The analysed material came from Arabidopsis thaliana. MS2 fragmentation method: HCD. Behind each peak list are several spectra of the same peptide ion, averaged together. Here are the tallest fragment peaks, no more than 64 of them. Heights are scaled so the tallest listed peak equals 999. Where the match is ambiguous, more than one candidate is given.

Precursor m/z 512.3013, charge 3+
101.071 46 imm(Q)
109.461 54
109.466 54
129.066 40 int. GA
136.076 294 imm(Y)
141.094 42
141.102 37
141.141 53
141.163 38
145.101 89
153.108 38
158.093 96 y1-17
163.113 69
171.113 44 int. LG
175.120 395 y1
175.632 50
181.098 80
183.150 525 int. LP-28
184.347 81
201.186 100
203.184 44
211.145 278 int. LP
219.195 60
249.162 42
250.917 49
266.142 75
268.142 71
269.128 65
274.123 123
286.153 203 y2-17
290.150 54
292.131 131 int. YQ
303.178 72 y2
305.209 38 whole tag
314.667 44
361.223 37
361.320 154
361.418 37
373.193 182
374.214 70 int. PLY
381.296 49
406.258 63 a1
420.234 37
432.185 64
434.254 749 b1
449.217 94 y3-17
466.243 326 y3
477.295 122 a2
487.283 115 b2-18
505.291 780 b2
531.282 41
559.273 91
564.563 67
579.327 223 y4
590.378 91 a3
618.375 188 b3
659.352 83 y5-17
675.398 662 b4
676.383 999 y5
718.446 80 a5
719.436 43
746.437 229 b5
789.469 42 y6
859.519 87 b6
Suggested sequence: (itraq8)-EALGALPLYQR (0.99)
Modifications: an iTRAQ 8-plex tag on the N-terminus
Molecular formula: C63[13C]7H115N18[15N]O19
Theoretical neutral mass: 1533.8822 Da
Backbone bonds with an ion: 10 of 10
Residues whose order the peaks leave open: none